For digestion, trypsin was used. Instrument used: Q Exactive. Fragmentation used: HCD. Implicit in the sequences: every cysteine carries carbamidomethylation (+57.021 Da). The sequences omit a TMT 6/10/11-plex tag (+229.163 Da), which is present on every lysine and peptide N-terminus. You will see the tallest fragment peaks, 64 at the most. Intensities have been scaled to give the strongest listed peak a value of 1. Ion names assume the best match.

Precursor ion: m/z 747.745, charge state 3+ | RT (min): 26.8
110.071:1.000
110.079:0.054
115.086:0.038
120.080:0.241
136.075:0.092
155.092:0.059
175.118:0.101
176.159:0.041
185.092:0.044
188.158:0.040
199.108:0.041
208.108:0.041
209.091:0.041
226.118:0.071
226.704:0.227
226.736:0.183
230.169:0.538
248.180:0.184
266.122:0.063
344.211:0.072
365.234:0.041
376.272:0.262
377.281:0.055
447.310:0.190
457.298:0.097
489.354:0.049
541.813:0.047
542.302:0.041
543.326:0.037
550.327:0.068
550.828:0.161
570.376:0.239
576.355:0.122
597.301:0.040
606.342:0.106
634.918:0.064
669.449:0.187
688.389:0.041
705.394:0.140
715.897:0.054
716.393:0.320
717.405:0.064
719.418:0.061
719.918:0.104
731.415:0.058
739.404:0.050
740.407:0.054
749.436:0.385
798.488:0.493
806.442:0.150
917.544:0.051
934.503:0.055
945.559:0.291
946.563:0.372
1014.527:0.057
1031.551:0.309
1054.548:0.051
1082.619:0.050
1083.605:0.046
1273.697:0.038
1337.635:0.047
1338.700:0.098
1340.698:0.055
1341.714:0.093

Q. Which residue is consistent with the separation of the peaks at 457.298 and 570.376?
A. The step is 113.078; leucine or isoleucine (L/I) has residue mass 113.084 and matches it.

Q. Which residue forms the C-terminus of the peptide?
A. K = lysine.

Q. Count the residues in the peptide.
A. The peptide has 15 residues.

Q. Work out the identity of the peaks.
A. 376.272 (y1 +K) | 447.310 (y2 +A) | 576.355 (y3 +E) | 705.394 (y4 +E) | 806.442 (y5 +T) | 934.503 (y6 +Q) | 1031.551 (y7 +P) | 344.211 (b1 +N) | 457.298 (b2 +L) | 570.376 (b3 +L) | 669.449 (b4 +V) | 798.488 (b5 +E) | 945.559 (b6 +F) | 1082.619 (b7 +H) | 541.813 (b7^2+) | 1014.527 (y7-17) | 226.118 (int QP) | 266.122 (int HQ) | 110.071 (imm(H)) | 120.080 (imm(F)) | 230.169 (tag ion) | 377.281 (y1 iso1) | 1083.605 (b7 iso1)

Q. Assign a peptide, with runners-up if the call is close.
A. NLLVEFHQPQTEEAK, near certain